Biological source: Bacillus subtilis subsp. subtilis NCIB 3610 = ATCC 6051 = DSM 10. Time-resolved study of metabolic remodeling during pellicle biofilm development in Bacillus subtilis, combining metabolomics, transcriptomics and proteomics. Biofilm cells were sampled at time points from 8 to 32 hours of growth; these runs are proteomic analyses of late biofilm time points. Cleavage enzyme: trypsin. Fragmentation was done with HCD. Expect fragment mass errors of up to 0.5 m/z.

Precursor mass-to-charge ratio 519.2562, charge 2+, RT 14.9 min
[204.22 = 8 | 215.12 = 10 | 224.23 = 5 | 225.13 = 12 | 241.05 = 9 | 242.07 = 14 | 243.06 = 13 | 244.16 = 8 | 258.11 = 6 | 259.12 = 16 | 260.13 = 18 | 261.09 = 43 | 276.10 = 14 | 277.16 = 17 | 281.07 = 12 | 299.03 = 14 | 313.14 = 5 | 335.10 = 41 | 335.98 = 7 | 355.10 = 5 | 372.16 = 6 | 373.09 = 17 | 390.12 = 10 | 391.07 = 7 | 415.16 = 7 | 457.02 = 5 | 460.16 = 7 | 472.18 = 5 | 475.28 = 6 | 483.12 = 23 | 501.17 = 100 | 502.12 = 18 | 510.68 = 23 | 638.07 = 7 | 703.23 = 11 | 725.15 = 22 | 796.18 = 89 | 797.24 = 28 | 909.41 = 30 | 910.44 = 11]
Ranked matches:
1. KIASTSDC(cam)R (0.99)
Modifications: carbamidomethylation on C8
Formula: C40H72N14O16S
Calculated mass: 1036.4971 Da
Precursor error: +0.7 ppm
Matched intensity: 61%
Bond coverage: 6 of 8
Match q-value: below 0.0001
Source protein: Immunity protein YokJ (yokJ, O31997)
Precursor neutral mass: 1036.498 Da
Marked peaks: {"b2-NH3": 225.13, "b2": 242.07, "y4-H2O 2+": 260.13, "b3": 313.14, "y2": 335.10, "a4": 372.16, "b5-H2O": 483.12, "b5": 501.17, "b5 iso1": 502.12, "y5": 638.07, "b7": 703.23, "y6": 725.15, "y7": 796.18, "y7 iso1": 797.24, "y8": 909.41, "y8 iso1": 910.44}